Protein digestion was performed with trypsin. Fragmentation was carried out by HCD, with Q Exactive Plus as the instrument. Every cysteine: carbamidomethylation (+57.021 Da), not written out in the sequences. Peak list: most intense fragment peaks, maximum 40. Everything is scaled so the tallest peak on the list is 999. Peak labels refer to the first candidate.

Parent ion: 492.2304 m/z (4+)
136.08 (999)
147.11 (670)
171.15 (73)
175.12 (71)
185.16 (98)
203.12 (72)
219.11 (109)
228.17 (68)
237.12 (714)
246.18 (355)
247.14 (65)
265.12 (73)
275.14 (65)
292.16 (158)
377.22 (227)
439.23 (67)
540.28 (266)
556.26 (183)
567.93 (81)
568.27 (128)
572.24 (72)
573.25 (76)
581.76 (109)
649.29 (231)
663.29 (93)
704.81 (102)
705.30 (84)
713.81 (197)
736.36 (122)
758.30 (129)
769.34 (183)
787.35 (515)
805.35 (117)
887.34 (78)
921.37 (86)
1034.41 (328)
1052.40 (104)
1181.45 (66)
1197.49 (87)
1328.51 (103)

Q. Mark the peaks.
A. 147.11 = y(1) +K, 246.18 = y(2) +V, 377.22 = y(3) +M, 556.26 = y(9)(2+), 649.29 = y(11)(2+) +GE, 787.35 = y(13)(2+) +FE, 567.93 = y(14)(3+) +K, 265.12 = b(2) +TY, 540.28 = b(4) +KF, 713.81 = b(12)(2+), 228.17 = y(2)-18, 704.81 = b(12)-18(2+), 705.30 = b(12)-17(2+), 237.12 = a(2), 292.16 = YK internal, 439.23 = YKF internal, 568.27 = YKFE internal, 136.08 = imm. Y

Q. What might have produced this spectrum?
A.
  TYKFEGEARDNDYMVK (confidence 0.99)

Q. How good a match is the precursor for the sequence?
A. Theoretical m/z = 492.2307, thus error = -0.7 ppm.